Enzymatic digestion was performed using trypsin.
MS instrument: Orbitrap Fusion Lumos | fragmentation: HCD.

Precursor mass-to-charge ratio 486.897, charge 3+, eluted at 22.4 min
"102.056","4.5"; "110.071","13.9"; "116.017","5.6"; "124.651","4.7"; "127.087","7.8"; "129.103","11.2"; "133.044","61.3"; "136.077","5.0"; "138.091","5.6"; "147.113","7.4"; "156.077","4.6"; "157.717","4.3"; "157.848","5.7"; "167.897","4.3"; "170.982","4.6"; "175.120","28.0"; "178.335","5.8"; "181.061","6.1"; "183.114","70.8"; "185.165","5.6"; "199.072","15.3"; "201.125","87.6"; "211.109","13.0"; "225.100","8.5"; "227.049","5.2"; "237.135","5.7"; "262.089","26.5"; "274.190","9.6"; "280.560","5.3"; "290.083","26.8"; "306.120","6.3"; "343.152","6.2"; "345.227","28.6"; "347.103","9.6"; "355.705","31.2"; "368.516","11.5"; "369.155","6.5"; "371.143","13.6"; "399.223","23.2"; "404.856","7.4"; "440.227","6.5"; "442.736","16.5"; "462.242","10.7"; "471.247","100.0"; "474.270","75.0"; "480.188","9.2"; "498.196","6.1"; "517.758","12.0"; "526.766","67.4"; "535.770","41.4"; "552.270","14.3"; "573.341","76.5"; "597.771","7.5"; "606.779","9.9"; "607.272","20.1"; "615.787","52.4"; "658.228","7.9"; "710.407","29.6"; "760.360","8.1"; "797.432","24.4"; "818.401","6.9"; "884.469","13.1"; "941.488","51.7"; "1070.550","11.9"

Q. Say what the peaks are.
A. 471.247 y9^2, 201.125 a2, 573.341 y5, 474.270 y4, 526.766 y10-18^2, 133.044 immonium C(cam), 615.787 y11^2, 941.488 y9, 535.770 y10^2, 355.705 y6^2, 710.407 y6, 345.227 y3, 175.120 y1, 290.083 internal-C[Carbamidomethyl]E, 262.089 internal-C[Carbamidomethyl]E-28, 797.432 y7, 399.223 y7^2, 607.272 y11-17^2, 442.736 y8^2, 110.071 immonium H, 371.143 b3-18, 884.469 y8, 211.109 b2-18, 462.242 y9-18^2, 606.779 y11-18^2, 274.190 y2, 347.103 internal-C[Carbamidomethyl]EG, 225.100 internal-SH, 369.155 internal-GSSH, 237.135 internal-HV, 102.056 a1

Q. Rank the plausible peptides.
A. EVC[Carbamidomethyl]EGSSHVEAVR, high, 99%